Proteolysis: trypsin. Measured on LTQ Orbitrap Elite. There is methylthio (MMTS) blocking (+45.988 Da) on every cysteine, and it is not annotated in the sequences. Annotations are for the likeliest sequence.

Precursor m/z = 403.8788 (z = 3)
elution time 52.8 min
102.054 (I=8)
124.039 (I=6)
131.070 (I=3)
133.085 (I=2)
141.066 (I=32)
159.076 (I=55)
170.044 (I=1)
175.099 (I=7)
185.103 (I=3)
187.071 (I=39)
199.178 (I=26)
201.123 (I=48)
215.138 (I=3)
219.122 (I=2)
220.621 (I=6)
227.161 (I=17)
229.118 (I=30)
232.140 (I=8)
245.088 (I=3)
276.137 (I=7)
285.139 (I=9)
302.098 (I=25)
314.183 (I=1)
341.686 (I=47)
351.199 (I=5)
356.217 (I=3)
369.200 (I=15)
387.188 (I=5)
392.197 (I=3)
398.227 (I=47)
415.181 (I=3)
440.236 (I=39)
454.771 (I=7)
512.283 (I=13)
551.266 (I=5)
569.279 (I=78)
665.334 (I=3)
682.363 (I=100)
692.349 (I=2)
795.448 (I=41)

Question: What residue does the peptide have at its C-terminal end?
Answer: Arginine [R].

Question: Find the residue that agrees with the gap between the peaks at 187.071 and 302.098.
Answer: Observed 115.027, residue mass 115.027, matched to aspartate (D).

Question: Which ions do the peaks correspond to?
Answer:
682.36,y_6
569.28,y_5
159.08,a_2
201.12,int. DI-CO
341.69,y_6²⁺
398.23,y_7²⁺
795.45,y_7
440.24,y_4
187.07,b_2
229.12,int. DI
302.10,b_3
369.20,y_3
512.28,y_9²⁺
285.14,y_5²⁺
102.05,imm E
232.14,y_2
276.14,y_5-H2O²⁺
454.77,y_8²⁺
220.62,y_4²⁺
551.27,y_5-H2O
387.19,a_4
665.33,y_6-NH3
185.10,y_3²⁺
356.22,int. ILE
415.18,b_4

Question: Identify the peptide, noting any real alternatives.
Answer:
- GEDIILEAHGR (secure)

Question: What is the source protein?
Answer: Chorismate synthase (POCTA_138.1.T0430112, A0A8S1UGK9, Paramecium octaurelia), residues 321 to 331 (not unique: other genes encoding it, 3).